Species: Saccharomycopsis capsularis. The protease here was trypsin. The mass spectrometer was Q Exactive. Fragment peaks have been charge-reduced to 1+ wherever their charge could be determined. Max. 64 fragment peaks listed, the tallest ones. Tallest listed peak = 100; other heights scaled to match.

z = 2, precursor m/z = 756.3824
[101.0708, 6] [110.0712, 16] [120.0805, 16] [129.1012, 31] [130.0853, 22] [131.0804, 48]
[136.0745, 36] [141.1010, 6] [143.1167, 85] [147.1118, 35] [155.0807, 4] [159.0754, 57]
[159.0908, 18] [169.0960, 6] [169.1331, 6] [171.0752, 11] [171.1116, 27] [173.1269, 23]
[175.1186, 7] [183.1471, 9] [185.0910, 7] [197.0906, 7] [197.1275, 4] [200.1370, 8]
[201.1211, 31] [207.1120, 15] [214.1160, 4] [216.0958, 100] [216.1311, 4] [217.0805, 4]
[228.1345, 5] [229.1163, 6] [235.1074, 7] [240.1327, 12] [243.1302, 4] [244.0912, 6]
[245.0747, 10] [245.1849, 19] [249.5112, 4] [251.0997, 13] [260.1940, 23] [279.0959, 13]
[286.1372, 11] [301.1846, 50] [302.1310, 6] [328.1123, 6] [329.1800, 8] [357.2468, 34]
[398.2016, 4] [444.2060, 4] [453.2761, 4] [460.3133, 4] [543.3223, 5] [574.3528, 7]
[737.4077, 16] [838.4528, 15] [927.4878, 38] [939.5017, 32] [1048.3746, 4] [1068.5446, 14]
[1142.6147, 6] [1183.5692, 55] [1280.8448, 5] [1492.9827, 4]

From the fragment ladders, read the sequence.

The precursor at m/z 756.3824, charge 2+, has a neutral mass of 1510.750 Da.

y ions, from the C-terminus, starting at water plus a proton (19.018):
y1 147.1118: +128.0940 = K
y2 260.1940: +113.0822 = L/I
y4 460.3133: +200.1193 = perhaps L/I + S, or T + V (order unknown)
y5 574.3528: +114.0395 = N
y6 737.4077: +163.0549 = Y
y7 838.4528: +101.0451 = T
y8 939.5017: +101.0489 = T
y9 1068.5446: +129.0429 = E
y10 1183.5692: +115.0246 = D
Mass difference, last y ion to MH+: 328.19 = residues left unassigned

b series (read from the N-terminus; start 1.007, a proton):
b2 159.0754: +158.0681 = perhaps A + S, or G + T (order unknown)
b3 216.0958: +57.0204 = G
b4 329.1800: +113.0842 = L/I
b5 444.2060: +115.0260 = D

Putting the steps together: [158.0681]GLDETTYN[200.1193]LK. This is not a full sequence. Read L as L or I.

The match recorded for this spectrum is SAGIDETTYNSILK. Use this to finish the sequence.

158.0681: SA, 158.069 by calculation
200.1193: SI, 200.116 by calculation
Calculated mass 1510.752 Da; observed 1510.750 Da.

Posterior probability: 99%
Peak identities:
147.1118,y1 +K
260.1940,y2 +L
460.3133,y4 +SI
574.3528,y5 +N
737.4077,y6 +Y
838.4528,y7 +T
939.5017,y8 +T
1068.5446,y9 +E
1183.5692,y10 +D
159.0754,b2 +SA
216.0958,b3 +G
329.1800,b4 +I
444.2060,b5 +D
129.1012,y1-H2O
130.0853,y1-NH3
131.0804,a2
301.1846,a4
143.1167,int GI-CO
171.1116,int GI
173.1269,int SI-CO
201.1211,int SI
217.0805,int DE-CO
229.1163,int ID
245.0747,int DE
286.1372,int GID
136.0745,imm(Y)